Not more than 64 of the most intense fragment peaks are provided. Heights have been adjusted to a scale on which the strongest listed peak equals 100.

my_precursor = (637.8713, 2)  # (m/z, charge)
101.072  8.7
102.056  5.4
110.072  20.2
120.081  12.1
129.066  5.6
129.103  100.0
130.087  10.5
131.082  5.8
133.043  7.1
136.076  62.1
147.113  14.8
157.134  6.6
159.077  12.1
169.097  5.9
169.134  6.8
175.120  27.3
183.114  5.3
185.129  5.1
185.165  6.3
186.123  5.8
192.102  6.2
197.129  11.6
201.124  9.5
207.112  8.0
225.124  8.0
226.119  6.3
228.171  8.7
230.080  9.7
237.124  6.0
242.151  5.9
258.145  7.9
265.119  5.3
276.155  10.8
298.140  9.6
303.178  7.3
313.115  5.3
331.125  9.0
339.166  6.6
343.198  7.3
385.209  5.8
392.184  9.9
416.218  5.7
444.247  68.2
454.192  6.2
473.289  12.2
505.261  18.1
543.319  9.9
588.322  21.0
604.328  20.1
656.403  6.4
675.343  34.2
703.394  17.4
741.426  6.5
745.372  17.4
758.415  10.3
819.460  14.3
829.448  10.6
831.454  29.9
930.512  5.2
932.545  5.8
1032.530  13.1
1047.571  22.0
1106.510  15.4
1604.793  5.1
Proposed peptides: {"VKDLYLVPAEK": "very strong"}
Modifications: none
Elemental formula: C60H99N13O17
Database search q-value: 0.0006
Source protein: Eukaryotic translation initiation factor 3 subunit A (Tb07.2F2.320, Q57VK2)
Protein positions: 141-151
Measured neutral mass: 1273.728 Da
Residues the ladder does not order: V1-K2, P8-A9
Assigned peaks:
| m/z | ion |
|---|---|
| 129.103 | y1-18 |
| 444.247 | y4 |
| 136.076 | imm. Y |
| 1047.571 | y9 |
| 147.113 | y1 |
| 819.460 | y7 |
| 276.155 | y2 |
| 130.087 | y1-17 |
| 543.319 | y5 |
| 392.184 | int(DLY) |
| 298.140 | int(PAE) |
| 228.171 | b2 |
| 258.145 | y2-18 |
| 343.198 | b3 |
| 656.403 | y6 |
| 932.545 | y8 |
| 102.056 | imm. E |

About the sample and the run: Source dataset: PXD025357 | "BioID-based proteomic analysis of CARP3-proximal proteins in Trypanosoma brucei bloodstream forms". The sample was taken from Trypanosoma brucei. Conditions of this sample: material: cells; time: bloodstream form. The digest was prepared with trypsin. The data come from Q Exactive. Charge deconvolution was applied to those fragments whose charge was readable.